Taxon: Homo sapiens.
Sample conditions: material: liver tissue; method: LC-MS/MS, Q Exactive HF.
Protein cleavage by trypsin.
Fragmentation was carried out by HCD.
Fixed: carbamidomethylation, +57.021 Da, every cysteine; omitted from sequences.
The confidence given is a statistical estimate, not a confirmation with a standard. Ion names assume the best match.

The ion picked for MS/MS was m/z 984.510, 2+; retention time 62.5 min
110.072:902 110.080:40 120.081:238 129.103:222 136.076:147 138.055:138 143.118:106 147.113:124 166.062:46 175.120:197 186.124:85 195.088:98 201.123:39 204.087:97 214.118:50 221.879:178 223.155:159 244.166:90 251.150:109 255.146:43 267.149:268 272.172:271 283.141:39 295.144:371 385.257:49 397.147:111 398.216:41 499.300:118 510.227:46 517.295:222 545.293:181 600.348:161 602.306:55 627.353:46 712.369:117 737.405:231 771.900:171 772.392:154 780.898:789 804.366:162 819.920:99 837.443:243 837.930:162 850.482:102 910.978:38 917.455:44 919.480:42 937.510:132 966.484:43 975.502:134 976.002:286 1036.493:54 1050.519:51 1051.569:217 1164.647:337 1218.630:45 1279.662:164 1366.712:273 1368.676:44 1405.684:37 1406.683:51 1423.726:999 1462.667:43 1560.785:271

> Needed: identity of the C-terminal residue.
Arginine, R.

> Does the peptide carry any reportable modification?
No reportable modification.

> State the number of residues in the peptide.
It has 17 residues.

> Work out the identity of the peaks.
{"110.072": "H immonium", "120.081": "F immonium", "175.120": "y1", "195.088": "int HG", "201.123": "int SL", "223.155": "int LH-CO", "251.150": "int LH", "255.146": "y2-NH3", "267.149": "a2", "272.172": "y2", "295.144": "b2", "385.257": "y3", "397.147": "int HGSD", "398.216": "int FLH", "499.300": "y4", "517.295": "a4", "545.293": "b4", "600.348": "y5", "602.306": "b5", "712.369": "y13++", "737.405": "y6", "771.900": "y14-H2O++", "772.392": "y14-NH3++", "780.898": "y14++", "804.366": "b7", "837.443": "y15++", "850.482": "y7", "910.978": "y16++", "917.455": "b8", "937.510": "y8", "975.502": "precursor-H2O++", "976.002": "precursor-NH3++", "1051.569": "y9", "1164.647": "y10", "1279.662": "y11", "1366.712": "y12", "1368.676": "b12", "1406.683": "y13-NH3", "1423.726": "y13", "1560.785": "y14"}

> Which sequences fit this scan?
FFLHGSDLNSLHTNLPR
Assignment confidence: very strong, 99%

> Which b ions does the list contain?
b2, b4, b5, b7, b8 and b12.